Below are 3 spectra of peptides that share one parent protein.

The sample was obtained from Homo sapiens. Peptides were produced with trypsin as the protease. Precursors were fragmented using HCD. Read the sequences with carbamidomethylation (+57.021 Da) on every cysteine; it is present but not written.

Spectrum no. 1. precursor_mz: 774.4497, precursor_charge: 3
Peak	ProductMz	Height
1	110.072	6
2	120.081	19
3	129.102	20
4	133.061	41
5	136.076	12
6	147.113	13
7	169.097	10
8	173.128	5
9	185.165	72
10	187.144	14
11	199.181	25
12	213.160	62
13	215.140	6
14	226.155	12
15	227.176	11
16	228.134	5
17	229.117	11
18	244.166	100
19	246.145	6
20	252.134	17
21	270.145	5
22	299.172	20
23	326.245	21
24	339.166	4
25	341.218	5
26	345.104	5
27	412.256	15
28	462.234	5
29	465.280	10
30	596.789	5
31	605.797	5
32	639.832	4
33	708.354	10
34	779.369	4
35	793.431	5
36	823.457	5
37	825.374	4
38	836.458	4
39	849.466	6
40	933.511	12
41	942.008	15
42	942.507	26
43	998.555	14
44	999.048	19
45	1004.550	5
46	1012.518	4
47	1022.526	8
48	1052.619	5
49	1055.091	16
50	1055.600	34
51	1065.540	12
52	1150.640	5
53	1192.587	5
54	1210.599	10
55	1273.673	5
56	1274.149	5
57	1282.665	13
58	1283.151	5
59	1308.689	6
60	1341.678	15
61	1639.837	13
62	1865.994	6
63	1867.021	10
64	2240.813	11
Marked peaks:
- 147.113: y1
- 244.166: y2
- 708.354: y6
- 836.458: y7
- 1022.526: y8
- 1150.640: y9
- 1308.689: y11
- 849.466: y14++
- 942.008: y16++
- 998.555: y17++
- 1055.091: y18++
- 213.160: b2
- 326.245: b3
- 129.102: y1-H2O
- 226.155: y2-H2O
- 1865.994: y16-NH3
- 933.511: y16-NH3++
- 185.165: a2
- 199.181: LL-CO internal
- 227.176: LL internal
- 228.134: LN internal
- 299.172: LNA internal
- 341.218: LLN internal
- 412.256: LLNA internal
- 462.234: NAIY internal
- 120.081: F immonium
- 136.076: Y immonium
- 942.507: y16++ isotope
- 1055.600: y18++ isotope
Sequences that fit: {"LVLLNAIYLSAKWKTTFDPK": "confident, 99%"}

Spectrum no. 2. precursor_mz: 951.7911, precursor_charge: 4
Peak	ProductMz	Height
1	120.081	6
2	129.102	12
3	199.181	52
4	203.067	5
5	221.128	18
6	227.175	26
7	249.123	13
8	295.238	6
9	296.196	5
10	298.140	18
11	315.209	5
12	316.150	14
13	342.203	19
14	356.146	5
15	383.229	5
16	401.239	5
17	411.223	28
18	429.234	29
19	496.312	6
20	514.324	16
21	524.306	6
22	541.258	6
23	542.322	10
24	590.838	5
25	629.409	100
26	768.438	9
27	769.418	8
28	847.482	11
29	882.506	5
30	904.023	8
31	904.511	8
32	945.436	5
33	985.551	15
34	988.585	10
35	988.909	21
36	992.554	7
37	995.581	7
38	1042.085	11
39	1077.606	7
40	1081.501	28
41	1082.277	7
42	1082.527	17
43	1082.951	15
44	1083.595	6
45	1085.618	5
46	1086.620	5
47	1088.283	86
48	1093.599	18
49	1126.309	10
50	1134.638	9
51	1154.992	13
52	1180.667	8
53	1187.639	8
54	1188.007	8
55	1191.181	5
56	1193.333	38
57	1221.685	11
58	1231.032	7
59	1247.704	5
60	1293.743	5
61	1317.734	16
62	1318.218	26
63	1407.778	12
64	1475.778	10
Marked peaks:
- 629.409: y5
- 315.209: y5++
- 992.554: y8
- 1093.599: y9
- 1221.685: y10
- 1407.778: y11
- 768.438: y12++
- 847.482: y14++
- 904.023: y15++
- 985.551: y16++
- 1042.085: y17++
- 1077.606: y18++
- 1134.638: y19++
- 1191.181: y20++
- 1247.704: y21++
- 988.585: y25+++
- 1088.283: y28+++
- 1154.992: y30+++
- 1193.333: y31+++
- 1231.032: y32+++
- 227.175: b2
- 342.203: b3
- 429.234: b4
- 542.322: b5
- 904.511: b24+++
- 411.223: b4-H2O
- 524.306: b5-H2O
- 199.181: a2
- 401.239: a4
- 514.324: a5
- 203.067: DS internal
- 221.128: TF-CO internal
- 249.123: TF internal
- 298.140: LDS-H2O internal
- 316.150: LDS internal
- 120.081: F immonium
Sequences that fit: {"LLDSLPSDTRLVLLNAIYLSAKWKTTFDPKKTR": "confident, 99%"}

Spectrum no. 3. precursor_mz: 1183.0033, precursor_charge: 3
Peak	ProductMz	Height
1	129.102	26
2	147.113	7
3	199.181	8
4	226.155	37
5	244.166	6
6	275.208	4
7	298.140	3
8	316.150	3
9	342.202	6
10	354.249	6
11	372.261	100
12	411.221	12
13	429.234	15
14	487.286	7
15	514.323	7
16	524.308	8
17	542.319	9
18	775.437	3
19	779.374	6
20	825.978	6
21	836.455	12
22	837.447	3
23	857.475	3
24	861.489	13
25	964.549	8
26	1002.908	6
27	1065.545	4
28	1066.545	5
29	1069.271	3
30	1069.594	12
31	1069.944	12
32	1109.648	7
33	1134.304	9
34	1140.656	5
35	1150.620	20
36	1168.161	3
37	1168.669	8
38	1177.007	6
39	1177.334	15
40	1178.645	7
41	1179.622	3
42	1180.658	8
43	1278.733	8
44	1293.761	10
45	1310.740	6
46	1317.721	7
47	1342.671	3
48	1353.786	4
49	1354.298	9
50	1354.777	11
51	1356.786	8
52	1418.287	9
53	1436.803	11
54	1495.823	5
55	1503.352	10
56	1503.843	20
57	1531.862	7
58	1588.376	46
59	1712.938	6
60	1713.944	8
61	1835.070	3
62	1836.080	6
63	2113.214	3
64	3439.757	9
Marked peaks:
- 147.113: y1
- 275.208: y2
- 372.261: y3
- 487.286: y4
- 836.455: y7
- 964.549: y8
- 1150.620: y9
- 1278.733: y10
- 1436.803: y12
- 775.437: y13++
- 1712.938: y14
- 1168.669: y20++
- 1353.786: y23++
- 1503.352: y26++
- 1069.271: y28+++
- 342.202: b3
- 429.234: b4
- 542.319: b5
- 1310.740: b12
- 825.978: b15++
- 861.489: b16++
- 1835.070: b17
- 1588.376: b28++
- 129.102: y1-H2O
- 354.249: y3-H2O
- 1531.862: y13-H2O
- 411.221: b4-H2O
- 524.308: b5-H2O
- 199.181: a2
- 514.323: a5
- 1177.007: parent-H2O+++
- 1177.334: parent-NH3+++
- 226.155: PK internal
- 298.140: LDS-H2O internal
- 316.150: LDS internal
- 1354.298: y23++ isotope
- 1503.843: y26++ isotope
- 1713.944: y14 isotope
- 1836.080: b17 isotope
Sequences that fit: {"LLDSLPSDTRLVLLNAIYLSAKWKTTFDPKK": "confident, 99%"}

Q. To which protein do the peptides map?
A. Plasma protease C1 inhibitor (SERPING1, P05155).

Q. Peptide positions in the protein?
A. LLDSLPSDTRLVLLNAIYLSAKWKTTFDPKK (277-307), LLDSLPSDTRLVLLNAIYLSAKWKTTFDPKKTR (277-309), LVLLNAIYLSAKWKTTFDPK (287-306).

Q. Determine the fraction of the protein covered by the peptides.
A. Covered residues: 33/500 (7%).